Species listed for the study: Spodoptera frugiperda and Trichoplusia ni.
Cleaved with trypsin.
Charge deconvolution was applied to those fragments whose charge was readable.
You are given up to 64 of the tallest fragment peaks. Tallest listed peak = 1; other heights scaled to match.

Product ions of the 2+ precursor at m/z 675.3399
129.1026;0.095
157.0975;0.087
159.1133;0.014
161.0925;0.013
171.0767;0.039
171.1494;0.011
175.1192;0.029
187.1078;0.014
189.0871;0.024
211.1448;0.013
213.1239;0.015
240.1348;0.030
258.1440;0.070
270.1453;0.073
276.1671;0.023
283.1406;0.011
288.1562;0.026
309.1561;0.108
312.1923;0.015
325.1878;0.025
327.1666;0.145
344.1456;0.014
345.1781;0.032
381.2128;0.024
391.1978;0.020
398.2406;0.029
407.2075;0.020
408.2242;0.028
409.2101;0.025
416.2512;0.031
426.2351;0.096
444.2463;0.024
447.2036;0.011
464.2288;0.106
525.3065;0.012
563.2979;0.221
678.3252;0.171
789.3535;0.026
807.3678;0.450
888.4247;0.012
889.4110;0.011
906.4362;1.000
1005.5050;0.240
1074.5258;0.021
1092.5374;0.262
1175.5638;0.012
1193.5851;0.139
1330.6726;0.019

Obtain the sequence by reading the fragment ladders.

In neutral form, the 2+ precursor at m/z 675.3399 has a mass of 1348.665 Da.

y ions: C-terminus first, starting mass water plus a proton (19.018):
y1 175.1192: +156.1014 = R
y2 276.1671: +101.0479 = T
y3 407.2075: +131.0404 = M
y4 464.2288: +57.0213 = G
y5 563.2979: +99.0691 = V
y6 678.3252: +115.0273 = D
y7 807.3678: +129.0426 = E
y8 906.4362: +99.0684 = V
y9 1005.5050: +99.0688 = V
y10 1092.5374: +87.0324 = S
y11 1193.5851: +101.0477 = T
The gap from the last y ion to the whole peptide (MH+) is 156.09, which corresponds to a mass that would fit R, or G + V

From the N-terminus, the b series, with one proton (1.007) as its origin:
b(n) 157.0975: +156.0902 = a mass that would fit R, or G + V
b(n) 258.1440: +101.0465 = T
b(n) 345.1781: +87.0341 = S
b(n) 444.2463: +99.0682 = V
b(n) 1175.5638: +731.3175 = an unresolved gap
How far from the last b ion to MH+ minus water? 156.10 = R

What the steps support is [gap 156.0902]TSVVEDVGMTR; they leave the rest open.

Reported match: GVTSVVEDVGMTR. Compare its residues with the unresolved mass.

GV weighs 156.090, for the gap of 156.0902.
Total: 1348.666 Da calculated, 1348.665 Da from the precursor.

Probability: 0.99
Fragment annotation: a(2) = 129.1026 | b(2) = 157.0975 | int SV-CO = 159.1133 | int TS-CO = 161.0925 | int TS-H2O = 171.0767 | y(1) = 175.1192 | int SV = 187.1078 | int TS = 189.0871 | b(3)-H2O = 240.1348 | b(3) = 258.1440 | int VTS-H2O = 270.1453 | y(2) = 276.1671 | int VTS = 288.1562 | b(4)-H2O = 327.1666 | int VED = 344.1456 | b(4) = 345.1781 | y(3) = 407.2075 | a(5) = 416.2512 | b(5)-H2O = 426.2351 | b(5) = 444.2463 | y(4)-NH3 = 447.2036 | y(4) = 464.2288 | b(6)-H2O = 525.3065 | y(5) = 563.2979 | y(6) = 678.3252 | y(7)-H2O = 789.3535 | y(7) = 807.3678 | y(8)-H2O = 888.4247 | y(8)-NH3 = 889.4110 | y(8) = 906.4362 | y(9) = 1005.5050 | y(10) = 1092.5374 | b(12) = 1175.5638 | y(11) = 1193.5851